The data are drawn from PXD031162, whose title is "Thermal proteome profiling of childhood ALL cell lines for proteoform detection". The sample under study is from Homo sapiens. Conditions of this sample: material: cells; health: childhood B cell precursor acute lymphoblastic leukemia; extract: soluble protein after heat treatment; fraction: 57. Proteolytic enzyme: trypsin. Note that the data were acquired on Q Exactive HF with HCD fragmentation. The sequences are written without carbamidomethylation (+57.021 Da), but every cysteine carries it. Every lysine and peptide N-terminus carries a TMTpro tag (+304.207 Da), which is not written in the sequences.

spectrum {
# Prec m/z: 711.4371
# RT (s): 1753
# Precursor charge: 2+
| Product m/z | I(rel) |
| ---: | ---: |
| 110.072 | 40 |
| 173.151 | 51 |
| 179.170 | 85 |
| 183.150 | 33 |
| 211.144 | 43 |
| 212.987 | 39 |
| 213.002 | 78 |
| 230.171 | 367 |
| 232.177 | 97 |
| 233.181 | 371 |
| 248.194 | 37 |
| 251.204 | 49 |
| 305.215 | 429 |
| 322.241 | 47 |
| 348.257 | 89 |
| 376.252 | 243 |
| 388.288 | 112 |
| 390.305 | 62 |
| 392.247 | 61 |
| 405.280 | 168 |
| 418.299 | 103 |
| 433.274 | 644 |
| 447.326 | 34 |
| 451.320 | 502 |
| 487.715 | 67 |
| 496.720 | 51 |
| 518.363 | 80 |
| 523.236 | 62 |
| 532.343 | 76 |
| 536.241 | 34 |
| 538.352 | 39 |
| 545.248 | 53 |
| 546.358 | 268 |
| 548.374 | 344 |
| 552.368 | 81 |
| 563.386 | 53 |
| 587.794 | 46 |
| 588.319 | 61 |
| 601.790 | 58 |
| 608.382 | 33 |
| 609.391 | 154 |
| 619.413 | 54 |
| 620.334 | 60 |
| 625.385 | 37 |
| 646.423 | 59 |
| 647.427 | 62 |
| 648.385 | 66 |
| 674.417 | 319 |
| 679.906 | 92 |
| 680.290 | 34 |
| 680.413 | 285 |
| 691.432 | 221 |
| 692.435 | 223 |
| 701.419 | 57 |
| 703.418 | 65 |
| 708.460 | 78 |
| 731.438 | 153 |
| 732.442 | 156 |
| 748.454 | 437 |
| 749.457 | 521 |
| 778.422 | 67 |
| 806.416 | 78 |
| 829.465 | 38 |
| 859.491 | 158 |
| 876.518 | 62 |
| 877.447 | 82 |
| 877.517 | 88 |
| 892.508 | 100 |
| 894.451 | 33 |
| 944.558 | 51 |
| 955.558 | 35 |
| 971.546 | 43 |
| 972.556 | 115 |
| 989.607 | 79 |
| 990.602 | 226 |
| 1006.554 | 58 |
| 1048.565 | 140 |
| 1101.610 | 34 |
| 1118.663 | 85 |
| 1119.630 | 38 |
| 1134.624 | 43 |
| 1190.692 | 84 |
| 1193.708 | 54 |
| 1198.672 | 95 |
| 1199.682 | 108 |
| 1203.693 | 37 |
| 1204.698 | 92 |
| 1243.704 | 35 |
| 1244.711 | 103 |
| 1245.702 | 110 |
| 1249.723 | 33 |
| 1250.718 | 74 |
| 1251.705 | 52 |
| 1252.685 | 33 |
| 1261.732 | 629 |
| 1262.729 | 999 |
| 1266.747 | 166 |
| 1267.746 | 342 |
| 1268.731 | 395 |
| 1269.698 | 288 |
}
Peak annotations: 451.320 y1 +K, 691.432 y3 +PE[Methyl], 748.454 y4 +G, 876.518 y5 +Q, 433.274 b1 +Q, 546.358 b2 +L, 674.417 b3 +Q, 731.438 b4 +G, 971.546 b6 +PE[Methyl], 859.491 y5-NH3, 405.280 a1, 518.363 a2, 646.423 a3, 305.215 whole tag
Best hit: QLQGPE[Methyl]K 90%
PTMs: methylation on E6; Calculated mass: 1420.8535 Da; Backbone bonds with an ion: 5 of 6; Source protein: Perilipin-3 (PLIN3, O60664); Residues: 308-314; Protein's organism: Homo sapiens; Precursor neutral mass: 1420.860 Da